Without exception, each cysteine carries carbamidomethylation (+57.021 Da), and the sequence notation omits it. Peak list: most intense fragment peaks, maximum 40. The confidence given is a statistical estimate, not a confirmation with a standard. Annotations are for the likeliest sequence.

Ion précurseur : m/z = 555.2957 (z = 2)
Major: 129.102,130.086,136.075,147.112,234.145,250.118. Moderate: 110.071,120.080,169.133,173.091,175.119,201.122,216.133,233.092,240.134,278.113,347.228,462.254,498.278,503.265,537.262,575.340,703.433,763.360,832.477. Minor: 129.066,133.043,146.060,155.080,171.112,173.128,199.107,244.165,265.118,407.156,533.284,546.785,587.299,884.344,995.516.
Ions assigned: y1-H2O = 129.102 | y1-NH3 = 130.086 | imm(Y) = 136.075 | y1 = 147.112 | int(IS-CO) = 173.128 | int(IS) = 201.122 | y2-H2O = 216.133 | y2 = 234.145 | a2 = 250.118 | b2 = 278.113 | y3 = 347.228 | b3 = 407.156 | y4 = 462.254 | y8^2+ = 498.278 | p-NH3^2+ = 546.785 | y5 = 575.340 | y6 = 703.433 | b6 = 763.360 | y7 = 832.477
Top hit: NYEKLDISK, probability 99%
PTMs: none
Molecular formula: C49H80N12O17
Intensity explained: 69%
Neutral mass: 1108.577 Da
Cleavage: one end was not made by the enzyme
Residues the ladder does not order: none

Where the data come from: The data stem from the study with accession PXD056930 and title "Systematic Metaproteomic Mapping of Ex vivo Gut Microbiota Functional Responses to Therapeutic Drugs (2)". Sample conditions: organism: human gut metagenome; material: feces (ex vivo cultured gut microbiota). The protease used was trypsin. Fragment spectra were generated by HCD and measured on Orbitrap Exploris 480.